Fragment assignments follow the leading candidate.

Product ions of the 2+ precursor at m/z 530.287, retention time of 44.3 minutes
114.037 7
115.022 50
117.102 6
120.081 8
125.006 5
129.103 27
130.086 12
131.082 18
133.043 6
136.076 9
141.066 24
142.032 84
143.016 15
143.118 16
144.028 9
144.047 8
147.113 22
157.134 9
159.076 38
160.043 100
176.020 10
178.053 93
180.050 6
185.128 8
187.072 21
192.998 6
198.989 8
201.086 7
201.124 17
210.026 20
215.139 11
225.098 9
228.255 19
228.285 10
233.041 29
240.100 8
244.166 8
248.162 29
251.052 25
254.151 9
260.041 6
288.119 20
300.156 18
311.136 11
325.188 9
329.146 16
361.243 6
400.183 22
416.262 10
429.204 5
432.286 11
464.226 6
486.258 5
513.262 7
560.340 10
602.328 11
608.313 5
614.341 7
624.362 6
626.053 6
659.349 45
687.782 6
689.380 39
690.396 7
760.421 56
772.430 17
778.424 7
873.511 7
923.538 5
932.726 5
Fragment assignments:
- y1 +K, 147.113
- y2 +T, 248.162
- y3 +I, 361.243
- y4 +A, 432.286
- y5 +Q, 560.340
- y6 +E, 689.380
- y7 +A, 760.421
- y8 +L, 873.511
- b2 +AD, 187.072
- b3 +L, 300.156
- y1-H2O, 129.103
- y1-NH3, 130.086
- y9-NH3++, 486.258
- a2, 159.076
- internal AEQ-H2O, 311.136
- internal AEQ, 329.146
- internal AEQA, 400.183
Leading candidate: ADLAEQAITK (99%)
Modified residues: none; Monoisotopic mass: 1058.5608 Da; Matched intensity: 29%; Precursor neutral mass: 1058.559 Da; Order not shown by the fragments: A1-D2

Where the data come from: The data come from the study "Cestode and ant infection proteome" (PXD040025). organism=Temnothorax nylanderi. Proteins were proteolysed with trypsin. Acquired on Q Exactive HF with HCD.